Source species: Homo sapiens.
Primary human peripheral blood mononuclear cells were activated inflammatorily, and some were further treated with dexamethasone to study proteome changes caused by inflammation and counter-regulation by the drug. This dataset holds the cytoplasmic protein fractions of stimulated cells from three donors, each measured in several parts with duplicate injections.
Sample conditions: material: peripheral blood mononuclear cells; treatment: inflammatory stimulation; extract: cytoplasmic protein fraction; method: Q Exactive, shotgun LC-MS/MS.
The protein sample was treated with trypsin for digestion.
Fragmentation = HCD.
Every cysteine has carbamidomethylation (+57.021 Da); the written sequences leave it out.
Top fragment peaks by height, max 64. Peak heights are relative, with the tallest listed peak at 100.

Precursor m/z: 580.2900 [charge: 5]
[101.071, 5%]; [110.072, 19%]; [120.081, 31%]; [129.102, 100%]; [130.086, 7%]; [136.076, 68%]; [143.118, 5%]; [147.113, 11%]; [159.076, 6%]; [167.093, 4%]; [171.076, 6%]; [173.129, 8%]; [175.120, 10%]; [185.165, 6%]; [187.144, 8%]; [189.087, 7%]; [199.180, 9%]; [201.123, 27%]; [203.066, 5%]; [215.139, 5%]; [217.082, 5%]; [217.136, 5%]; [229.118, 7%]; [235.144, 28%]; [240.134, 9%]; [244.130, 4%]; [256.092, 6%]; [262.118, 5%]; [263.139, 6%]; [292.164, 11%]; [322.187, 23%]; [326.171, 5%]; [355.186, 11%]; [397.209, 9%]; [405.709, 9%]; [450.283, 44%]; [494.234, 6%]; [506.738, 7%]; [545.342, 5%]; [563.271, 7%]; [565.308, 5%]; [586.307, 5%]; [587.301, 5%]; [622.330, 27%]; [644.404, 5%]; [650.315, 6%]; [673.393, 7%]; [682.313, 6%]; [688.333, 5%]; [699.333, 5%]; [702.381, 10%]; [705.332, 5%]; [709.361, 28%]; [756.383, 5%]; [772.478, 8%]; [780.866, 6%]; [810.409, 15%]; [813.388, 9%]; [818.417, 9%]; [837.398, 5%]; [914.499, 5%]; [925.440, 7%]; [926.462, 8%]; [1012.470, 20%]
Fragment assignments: y1-H2O+ 129.102; Y immonium 136.076; y3+ 450.283; F immonium 120.081; a2+ 235.144; y6+ 709.361; y5+ 622.330; int IS 201.123; y9+ 1012.470; y7+ 810.409; y6++ 355.186; y1+ 147.113; int YK 292.164; y7++ 405.709; int IS-CO 173.129; int DL 229.118; y1-NH3+ 130.086; y9++ 506.738; int TS 189.087; y8+ 925.440; int TS-H2O 171.076; b2+ 263.139; int TD 217.082; y4+ 565.308; int SD 203.066; int KD 244.130
Rank 1: VYKEM(ox)YKTDLEKDIISDTSGDFRK, 90%
Monoisotopic mass: 2896.4164 Da
Precursor error: -1.0 ppm
Intensity explained: 65%
Backbone bonds with an ion: 9 of 23